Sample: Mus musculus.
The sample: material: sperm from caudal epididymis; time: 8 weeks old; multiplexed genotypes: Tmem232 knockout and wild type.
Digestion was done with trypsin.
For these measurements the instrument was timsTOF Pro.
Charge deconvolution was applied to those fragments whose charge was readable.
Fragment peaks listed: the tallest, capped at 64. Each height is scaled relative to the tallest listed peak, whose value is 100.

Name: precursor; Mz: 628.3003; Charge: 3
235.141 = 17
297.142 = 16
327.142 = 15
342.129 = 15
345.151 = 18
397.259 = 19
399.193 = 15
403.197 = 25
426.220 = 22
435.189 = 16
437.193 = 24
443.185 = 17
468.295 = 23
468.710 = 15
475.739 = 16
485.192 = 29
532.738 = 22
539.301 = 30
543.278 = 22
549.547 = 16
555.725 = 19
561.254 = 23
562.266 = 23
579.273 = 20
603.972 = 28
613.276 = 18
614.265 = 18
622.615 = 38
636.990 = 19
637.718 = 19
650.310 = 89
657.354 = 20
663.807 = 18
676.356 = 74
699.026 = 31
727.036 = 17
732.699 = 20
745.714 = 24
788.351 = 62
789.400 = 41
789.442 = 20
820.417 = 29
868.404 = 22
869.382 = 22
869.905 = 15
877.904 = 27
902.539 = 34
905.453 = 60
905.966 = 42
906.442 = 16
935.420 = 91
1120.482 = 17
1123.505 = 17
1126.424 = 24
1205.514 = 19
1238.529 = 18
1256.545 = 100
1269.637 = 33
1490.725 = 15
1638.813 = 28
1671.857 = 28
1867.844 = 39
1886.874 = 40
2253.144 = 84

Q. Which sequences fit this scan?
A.
1. KSAYEALGQFC(+57.02)C(+57.02)ALHK (prob. 0.99)

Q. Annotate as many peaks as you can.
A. 397.259 y3 +LHK, 468.295 y4 +A, 788.351 y6 +C(+57.02)C(+57.02), 935.420 y7 +F, 1120.482 y9 +GQ, 877.904 y15++, 579.273 b5, 650.310 b6 +A, 820.417 b8 +LG, 869.382 y15-NH3++, 1238.529 b11-NH3, 622.615 prec-NH3+++, 435.189 int AYEA

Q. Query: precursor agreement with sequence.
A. With a calculated m/z of 628.3028, the error comes to -4.0 ppm.